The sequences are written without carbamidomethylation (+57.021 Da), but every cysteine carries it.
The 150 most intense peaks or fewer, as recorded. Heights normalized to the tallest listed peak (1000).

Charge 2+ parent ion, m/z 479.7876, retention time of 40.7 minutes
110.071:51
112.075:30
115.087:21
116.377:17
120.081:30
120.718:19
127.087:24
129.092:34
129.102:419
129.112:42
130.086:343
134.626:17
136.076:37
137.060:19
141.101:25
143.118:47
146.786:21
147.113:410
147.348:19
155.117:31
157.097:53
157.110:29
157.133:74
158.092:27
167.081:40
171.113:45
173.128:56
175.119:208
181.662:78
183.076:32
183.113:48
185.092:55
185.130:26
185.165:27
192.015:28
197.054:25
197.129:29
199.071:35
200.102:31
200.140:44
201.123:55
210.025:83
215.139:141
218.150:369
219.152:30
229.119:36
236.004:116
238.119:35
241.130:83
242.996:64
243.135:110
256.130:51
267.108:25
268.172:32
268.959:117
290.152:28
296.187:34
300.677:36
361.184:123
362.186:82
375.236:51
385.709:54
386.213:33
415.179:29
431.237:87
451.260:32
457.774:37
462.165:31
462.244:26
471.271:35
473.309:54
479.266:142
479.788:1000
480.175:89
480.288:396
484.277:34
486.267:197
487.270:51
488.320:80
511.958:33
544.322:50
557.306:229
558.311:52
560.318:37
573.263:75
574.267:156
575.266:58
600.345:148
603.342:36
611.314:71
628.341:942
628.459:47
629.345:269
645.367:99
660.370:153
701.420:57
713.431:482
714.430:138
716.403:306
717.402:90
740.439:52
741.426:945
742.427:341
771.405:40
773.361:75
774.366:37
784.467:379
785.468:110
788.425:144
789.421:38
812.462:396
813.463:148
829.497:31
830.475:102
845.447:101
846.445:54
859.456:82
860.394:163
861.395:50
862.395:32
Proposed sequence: TRLDAALAK
How sure: confident
Other contenders: none
Monoisotopic mass: 957.5607 Da
Matched intensity: 62%
Backbone bonds with an ion: 6 of 8
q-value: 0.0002
Organism: Mycobacterium tuberculosis
Precursor neutral mass: 957.561 Da
Order not shown by the fragments: T1-R2, L3-D4
Assignments:
* 129.10 = y1-18
* 129.11 = immonium R
* 130.09 = y1-17
* 147.11 = y1
* 157.13 = internal-AL-28
* 185.13 = internal-AL
* 200.14 = y2-18
* 201.12 = y2-17
* 218.15 = y2
* 219.15 = y2 isotope
* 229.12 = internal-LD
* 241.13 = b2-17
* 471.27 = p-17(2+)
* 473.31 = y5
* 479.79 = p(2+)
* 480.29 = p(2+) isotope
* 486.27 = b4
* 487.27 = b4 isotope
* 557.31 = b5
* 558.31 = b5 isotope
* 600.35 = a6
* 611.31 = b6-17
* 628.34 = b6
* 629.35 = b6 isotope
* 701.42 = y7
* 713.43 = a7
* 714.43 = a7 isotope
* 741.43 = b7
* 742.43 = b7 isotope
* 784.47 = a8
* 785.47 = a8 isotope
* 812.46 = b8
* 813.46 = b8 isotope
Further peaks fit a co-eluting peptide: IEATIANAR, 2+, precursor 479.77. Ions: y1 175.12, b2 243.14, y4 431.24, y5 544.32, y6 645.37, y7 716.40, y8 845.45

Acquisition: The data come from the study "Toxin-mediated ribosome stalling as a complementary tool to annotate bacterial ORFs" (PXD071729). Taxonomy: Mycobacterium tuberculosis H37Rv. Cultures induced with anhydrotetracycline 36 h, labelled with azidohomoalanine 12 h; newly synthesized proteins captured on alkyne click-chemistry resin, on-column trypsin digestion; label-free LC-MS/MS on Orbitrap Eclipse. Cleaved with trypsin. Which instrument? Orbitrap Eclipse.